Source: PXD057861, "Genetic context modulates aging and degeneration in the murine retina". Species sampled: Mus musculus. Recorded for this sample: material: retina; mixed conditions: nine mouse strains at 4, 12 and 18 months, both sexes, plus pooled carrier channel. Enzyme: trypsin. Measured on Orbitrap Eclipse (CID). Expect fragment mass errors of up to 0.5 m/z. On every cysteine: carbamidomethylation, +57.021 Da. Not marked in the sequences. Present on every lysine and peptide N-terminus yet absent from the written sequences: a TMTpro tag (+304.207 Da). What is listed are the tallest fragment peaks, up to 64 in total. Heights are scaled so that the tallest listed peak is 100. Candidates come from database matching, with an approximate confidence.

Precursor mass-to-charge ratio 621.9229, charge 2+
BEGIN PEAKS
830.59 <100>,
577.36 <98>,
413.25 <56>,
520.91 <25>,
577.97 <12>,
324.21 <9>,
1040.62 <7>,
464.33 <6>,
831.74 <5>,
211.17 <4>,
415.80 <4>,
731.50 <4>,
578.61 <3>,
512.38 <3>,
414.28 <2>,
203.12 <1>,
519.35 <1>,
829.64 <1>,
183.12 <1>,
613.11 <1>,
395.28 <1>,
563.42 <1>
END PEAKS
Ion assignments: 203.12 y2; 413.25 y4; 512.38 y5; 519.35 b2; 731.50 b4; 830.59 b5; 1040.62 b7; 395.28 y4-H2O; 414.28 y4+i; 831.74 b5+i
Suggested sequence: TLVLVPLLA
Estimated probability: 0.99
Modifications: only the fixed ones; Formula: C54[13C]7H108N10[15N]2O14; Calculated mass: 1241.8284 Da; Precursor mass error: +2.3 ppm; Matched intensity: 52%; Bond coverage: 4 of 8; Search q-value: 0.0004; Protein match: S-arrestin (Sag, P20443); Location: 278-286; Taxon: Mus musculus; Termini: one end was not made by the enzyme; Order taken from the database: T1-L2, V3-L4, P6-L7, L8-A9